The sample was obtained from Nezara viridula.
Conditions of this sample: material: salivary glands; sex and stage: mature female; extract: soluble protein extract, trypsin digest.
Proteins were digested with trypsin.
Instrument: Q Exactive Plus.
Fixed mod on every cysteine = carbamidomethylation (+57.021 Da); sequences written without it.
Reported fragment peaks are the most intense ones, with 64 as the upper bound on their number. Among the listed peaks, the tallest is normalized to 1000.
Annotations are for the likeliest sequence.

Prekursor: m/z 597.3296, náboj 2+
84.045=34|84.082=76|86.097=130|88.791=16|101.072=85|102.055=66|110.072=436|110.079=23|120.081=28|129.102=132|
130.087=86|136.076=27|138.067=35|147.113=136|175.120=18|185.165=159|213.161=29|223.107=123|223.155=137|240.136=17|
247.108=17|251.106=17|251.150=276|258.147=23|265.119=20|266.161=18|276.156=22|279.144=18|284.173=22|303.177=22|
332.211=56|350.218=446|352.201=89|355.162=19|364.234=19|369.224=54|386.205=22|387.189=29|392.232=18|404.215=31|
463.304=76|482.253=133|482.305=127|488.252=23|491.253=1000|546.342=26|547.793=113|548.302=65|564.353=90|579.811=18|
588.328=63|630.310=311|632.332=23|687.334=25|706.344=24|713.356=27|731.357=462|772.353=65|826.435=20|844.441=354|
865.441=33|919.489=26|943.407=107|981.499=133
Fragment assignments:
- immonium E-H2O, 84.05
- immonium K-NH3, 84.08
- immonium L/I, 86.10
- immonium Q, 101.07
- immonium E, 102.06
- immonium H, 110.07
- y1-H2O, 129.10
- y1-NH3, 130.09
- y1, 147.11
- a2, 185.17
- b2, 213.16
- internal LH-CO, 223.16
- internal LH, 251.15
- y2-H2O, 258.15
- y2, 276.16
- b3-H2O, 332.21
- b3, 350.22
- internal HLT, 352.20
- internal PEQ, 355.16
- internal LHL, 364.23
- y3-H2O, 386.21
- y3-NH3, 387.19
- y3, 404.22
- b4, 463.30
- y8-H2O 2+, 482.25
- y8 2+, 491.25
- b5-H2O, 546.34
- y9 2+, 547.79
- b5, 564.35
- precursor-H2O 2+, 588.33
- y5, 630.31
- y6, 731.36
- y7-H2O, 826.44
- y7, 844.44
- y8, 981.50
Match: VLHLTPEQEK
Estimated probability: 99%
Competing matches: nothing close
Chemical formula: C53H88N14O17 | Error: -0.5 ppm | Explained intensity: 83% | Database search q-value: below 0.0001 | Species: Nezara viridula | Residues whose order the peaks leave open: P6-E7